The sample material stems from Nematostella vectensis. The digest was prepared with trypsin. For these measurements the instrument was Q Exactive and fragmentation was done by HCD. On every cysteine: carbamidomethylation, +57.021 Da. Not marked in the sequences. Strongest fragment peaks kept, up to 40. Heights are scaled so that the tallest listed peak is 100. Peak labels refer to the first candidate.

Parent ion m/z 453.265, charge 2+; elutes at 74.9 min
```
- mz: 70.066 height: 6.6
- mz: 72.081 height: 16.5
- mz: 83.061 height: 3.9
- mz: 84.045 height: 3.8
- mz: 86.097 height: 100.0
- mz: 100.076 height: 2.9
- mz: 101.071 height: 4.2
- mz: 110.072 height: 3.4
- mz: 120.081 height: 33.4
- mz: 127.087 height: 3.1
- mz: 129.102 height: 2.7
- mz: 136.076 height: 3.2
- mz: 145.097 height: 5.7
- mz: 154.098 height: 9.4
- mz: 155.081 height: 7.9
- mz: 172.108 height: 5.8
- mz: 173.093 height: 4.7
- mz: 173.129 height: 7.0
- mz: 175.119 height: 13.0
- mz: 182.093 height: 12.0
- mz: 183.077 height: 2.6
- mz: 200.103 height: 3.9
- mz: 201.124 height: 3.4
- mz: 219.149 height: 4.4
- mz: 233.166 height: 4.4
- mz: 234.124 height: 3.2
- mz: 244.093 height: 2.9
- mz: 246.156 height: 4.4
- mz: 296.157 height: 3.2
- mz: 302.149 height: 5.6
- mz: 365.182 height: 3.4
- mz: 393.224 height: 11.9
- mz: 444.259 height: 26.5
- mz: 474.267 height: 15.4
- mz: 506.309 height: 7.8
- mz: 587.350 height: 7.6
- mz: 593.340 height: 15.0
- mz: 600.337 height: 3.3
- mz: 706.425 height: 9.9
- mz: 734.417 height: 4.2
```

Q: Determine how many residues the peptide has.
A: Length: 8 residues.

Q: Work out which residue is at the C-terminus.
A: Arginine, R.

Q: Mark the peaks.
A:
175.12  y1
246.16  y2
393.22  y3
506.31  y4
593.34  y5
706.43  y6
200.10  b2
182.09  b2-H2O
183.08  b2-NH3
296.16  b3-NH3
101.07  a1
172.11  a2
444.26  parent-H2O++
173.13  LS-CO internal
201.12  LS internal
84.05  immonium Q-NH3
86.10  immonium L/I
120.08  immonium F

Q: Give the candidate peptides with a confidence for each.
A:
#1 QALSIFAR (confidence 99%)